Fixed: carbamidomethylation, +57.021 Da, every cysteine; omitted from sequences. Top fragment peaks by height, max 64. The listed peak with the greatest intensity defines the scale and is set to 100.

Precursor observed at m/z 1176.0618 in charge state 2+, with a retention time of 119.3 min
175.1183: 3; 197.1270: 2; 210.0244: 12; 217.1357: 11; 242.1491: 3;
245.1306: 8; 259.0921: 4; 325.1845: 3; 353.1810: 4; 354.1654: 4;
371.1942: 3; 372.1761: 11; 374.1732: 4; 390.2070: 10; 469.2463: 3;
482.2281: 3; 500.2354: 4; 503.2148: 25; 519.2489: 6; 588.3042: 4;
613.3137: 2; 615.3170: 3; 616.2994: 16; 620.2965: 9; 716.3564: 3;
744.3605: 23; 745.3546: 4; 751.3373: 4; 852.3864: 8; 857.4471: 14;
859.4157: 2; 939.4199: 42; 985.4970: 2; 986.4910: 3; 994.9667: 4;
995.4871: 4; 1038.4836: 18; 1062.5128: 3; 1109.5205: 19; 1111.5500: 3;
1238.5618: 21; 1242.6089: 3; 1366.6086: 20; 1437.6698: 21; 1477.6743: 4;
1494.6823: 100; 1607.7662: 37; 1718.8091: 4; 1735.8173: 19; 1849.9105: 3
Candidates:
- MIEELQIGAQEAVSTMTESQR	firm, 99%
Modifications: none | Elemental formula: C96H163N27O37S2 | Theoretical neutral mass: 2350.1145 Da | Bond coverage: 18 of 20 | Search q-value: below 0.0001 | Source protein: Methyl-accepting chemotaxis protein PctB (pctB, Q9HW91) | Position in protein: 518-538 | Species: Pseudomonas aeruginosa
Marked peaks: y1 = 175.12; a2 = 217.14; internal-LQ = 242.15; b2 = 245.13; internal-EE = 259.09; internal-ELQ-H2O = 353.18; internal-IEE-H2O = 354.17; internal-ELQ = 371.19; internal-IEE = 372.18; b3 = 374.17; y3 = 390.21; internal-EELQ = 500.24; b4 = 503.21; y4 = 519.25; a5 = 588.30; b5 = 616.30; y5 = 620.30; b6 = 744.36; y6 = 751.34; y7 = 852.39; b7 = 857.45; y16-H2O++ = 859.42; y8 = 939.42; b9 = 985.50; y9 = 1038.48; y10 = 1109.52; y11 = 1238.56; b11 = 1242.61; y12 = 1366.61; y13 = 1437.67; y14 = 1494.68; y15 = 1607.77; y16-NH3 = 1718.81; y16 = 1735.82

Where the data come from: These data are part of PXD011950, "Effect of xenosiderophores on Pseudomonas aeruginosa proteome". Source organism: Pseudomonas aeruginosa PAO1. Sample details: strain: PAO1; material: cell lysate; medium: iron-starvation medium. Digestion enzyme: trypsin. MS/MS acquired on Q Exactive.